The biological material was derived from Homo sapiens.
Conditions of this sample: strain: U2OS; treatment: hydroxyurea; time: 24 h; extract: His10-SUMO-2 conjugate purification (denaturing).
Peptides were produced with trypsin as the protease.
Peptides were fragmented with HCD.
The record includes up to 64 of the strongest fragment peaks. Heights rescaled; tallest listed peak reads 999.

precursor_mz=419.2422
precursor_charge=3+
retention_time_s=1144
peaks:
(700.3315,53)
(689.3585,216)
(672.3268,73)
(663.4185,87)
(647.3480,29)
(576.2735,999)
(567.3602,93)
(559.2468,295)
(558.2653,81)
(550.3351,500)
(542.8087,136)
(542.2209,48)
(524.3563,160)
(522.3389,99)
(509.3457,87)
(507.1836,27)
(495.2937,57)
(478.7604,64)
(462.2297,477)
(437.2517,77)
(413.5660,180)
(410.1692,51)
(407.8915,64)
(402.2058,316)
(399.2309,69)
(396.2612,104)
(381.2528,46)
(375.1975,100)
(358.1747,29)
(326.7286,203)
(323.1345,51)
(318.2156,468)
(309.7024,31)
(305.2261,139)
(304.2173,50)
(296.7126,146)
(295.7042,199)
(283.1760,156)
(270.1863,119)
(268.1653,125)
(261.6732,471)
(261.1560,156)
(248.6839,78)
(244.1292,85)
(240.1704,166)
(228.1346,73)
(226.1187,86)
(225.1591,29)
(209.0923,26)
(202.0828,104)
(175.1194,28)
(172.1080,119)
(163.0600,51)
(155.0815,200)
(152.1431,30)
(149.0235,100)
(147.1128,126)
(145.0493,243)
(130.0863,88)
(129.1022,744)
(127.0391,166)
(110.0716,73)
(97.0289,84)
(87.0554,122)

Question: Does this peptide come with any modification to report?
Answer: Affirmative: carbamylation on the N-terminus.

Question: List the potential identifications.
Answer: (carb)-KKPGLLNSNNK 99%

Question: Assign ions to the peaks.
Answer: 147.1128: y1, 261.1560: y2, 375.1975: y3, 462.2297: y4, 576.2735: y5, 689.3585: y6, 478.7604: y9^2+, 542.8087: y10^2+, 172.1080: b1, 567.3602: b5, 129.1022: y1-H2O, 130.0863: y1-NH3, 244.1292: y2-NH3, 358.1747: y3-NH3, 558.2653: y5-H2O, 559.2468: y5-NH3, 672.3268: y6-NH3, 283.1760: b2-NH3, 437.2517: b4-NH3, 550.3351: b5-NH3, 663.4185: b6-NH3, 413.5660: precursor-NH3^3+, 155.0815: internal-PG, 202.0828: internal-NS, 228.1346: internal-LN, 268.1653: internal-PGL, 396.2612: internal-KPGL, 495.2937: internal-PGLLN, 87.0554: immonium N

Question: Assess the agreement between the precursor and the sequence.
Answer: Computed m/z 419.2421, giving +0.3 ppm error.

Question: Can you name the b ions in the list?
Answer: b1 and b5.

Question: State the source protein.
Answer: MYND-type zinc finger-containing chromatin reader ZMYND8 (ZMYND8, Q9ULU4), residues 46 to 56.